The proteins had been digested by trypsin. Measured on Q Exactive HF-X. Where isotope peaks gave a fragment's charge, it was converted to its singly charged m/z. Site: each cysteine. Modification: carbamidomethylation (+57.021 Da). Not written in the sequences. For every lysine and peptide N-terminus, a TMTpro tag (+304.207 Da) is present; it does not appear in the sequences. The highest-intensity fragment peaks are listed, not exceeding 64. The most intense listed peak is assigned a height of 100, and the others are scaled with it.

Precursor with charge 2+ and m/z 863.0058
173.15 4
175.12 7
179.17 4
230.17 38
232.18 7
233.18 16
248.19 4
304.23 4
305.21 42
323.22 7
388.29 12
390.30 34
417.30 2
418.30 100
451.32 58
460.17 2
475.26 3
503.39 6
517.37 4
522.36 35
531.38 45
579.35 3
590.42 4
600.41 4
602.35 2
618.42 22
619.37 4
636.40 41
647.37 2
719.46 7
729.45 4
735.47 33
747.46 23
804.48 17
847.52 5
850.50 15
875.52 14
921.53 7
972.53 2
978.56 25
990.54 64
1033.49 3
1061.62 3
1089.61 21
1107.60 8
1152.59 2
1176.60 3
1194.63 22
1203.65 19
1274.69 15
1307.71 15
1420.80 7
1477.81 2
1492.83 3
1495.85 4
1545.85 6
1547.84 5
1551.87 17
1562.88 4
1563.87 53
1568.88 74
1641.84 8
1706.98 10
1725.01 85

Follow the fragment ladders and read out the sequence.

The 2+ precursor at m/z 863.0058 corresponds to a neutral mass of 1723.997 Da.

y-ion ladder, read starting at the C-terminus, from H2O plus a proton (19.018):
y1 451.32: +432.30 = K(+304.21)
y2 522.36: +71.04 = A
y3 636.40: +114.04 = N
y4 735.47: +99.07 = V
y5 850.50: +115.03 = D
y6 921.53: +71.03 = A
y7 978.56: +57.03 = G
y8 1107.60: +129.04 = E
y9 1194.63: +87.03 = S
y10 1307.71: +113.08 = L/I
Delta mass, final y ion to intact peptide (MH+): 417.29 = L/I with the terminal +304.21

b ladder, starting at 1.007 for a proton, read from the N-terminus:
b1 418.30: +417.29 = L/I with the terminal +304.21
b2 531.38: +113.08 = L/I
b3 618.42: +87.04 = S
b4 747.46: +129.04 = E
b5 804.48: +57.02 = G
b6 875.52: +71.04 = A
b7 990.54: +115.02 = D
b8 1089.61: +99.07 = V
b9 1203.65: +114.04 = N
b10 1274.69: +71.04 = A
Gap between the last b ion and the whole peptide (MH+, less water): 432.30 = K(+304.21)

The matched peptide reads LLSEGADVNAK and has a calculated mass of 1723.997 Da. The masses do not tell L from I, so that choice is not read from the ladders.

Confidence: very high
Annotation: 451.32 [y1]; 522.36 [y2]; 636.40 [y3]; 735.47 [y4]; 850.50 [y5]; 921.53 [y6]; 978.56 [y7]; 1107.60 [y8]; 1194.63 [y9]; 1307.71 [y10]; 418.30 [b1]; 531.38 [b2]; 618.42 [b3]; 747.46 [b4]; 804.48 [b5]; 875.52 [b6]; 990.54 [b7]; 1089.61 [b8]; 1203.65 [b9]; 1274.69 [b10]; 619.37 [y3-NH3]; 600.41 [b3-H2O]; 729.45 [b4-H2O]; 972.53 [b7-H2O]; 390.30 [a1]; 503.39 [a2]; 590.42 [a3]; 719.46 [a4]; 847.52 [a6]; 1061.62 [a8]; 1725.01 [p]; 305.21 [tag ion]